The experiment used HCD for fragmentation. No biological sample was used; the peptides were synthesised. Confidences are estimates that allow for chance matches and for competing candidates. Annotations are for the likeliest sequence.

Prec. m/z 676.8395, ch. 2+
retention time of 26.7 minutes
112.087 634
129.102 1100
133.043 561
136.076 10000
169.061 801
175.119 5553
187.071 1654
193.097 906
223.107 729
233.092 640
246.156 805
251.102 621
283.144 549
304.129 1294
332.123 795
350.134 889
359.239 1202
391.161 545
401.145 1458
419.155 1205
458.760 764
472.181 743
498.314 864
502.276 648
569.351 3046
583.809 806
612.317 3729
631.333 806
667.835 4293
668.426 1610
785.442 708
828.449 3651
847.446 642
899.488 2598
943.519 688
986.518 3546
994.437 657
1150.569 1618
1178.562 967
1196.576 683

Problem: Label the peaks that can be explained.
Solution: 112.087 is imm(R-17) | 133.043 is imm(C(cam)) | 136.076 is imm(Y) | 169.061 is b2-18 | 175.119 is y1 | 187.071 is b2 | 223.107 is int YS-28 | 233.092 is int YS-18 | 246.156 is y2 | 251.102 is int YS | 332.123 is b3-18 | 350.134 is b3 | 359.239 is y3 | 419.155 is b4-18 | 458.760 is y8^2 | 498.314 is y4-17 | 502.276 is y9^2 | 569.351 is y5-17 | 583.809 is y10^2 | 612.317 is y11^2 | 667.835 is parent-18^2 | 828.449 is y7-17 | 899.488 is y8-17 | 986.518 is y9-17 | 994.437 is b9 | 1150.569 is a11 | 1178.562 is b11

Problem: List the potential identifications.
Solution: EGYSAC[Carbamidomethyl]VARLAR (very strong, 99%)

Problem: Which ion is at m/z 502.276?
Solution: At m/z 502.276: y9^2, corresponding to the last 9 residues (SACVARLAR), charge 2+.

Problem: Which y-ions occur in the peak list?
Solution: y1, y2, y3, y8, y9, y10 and y11.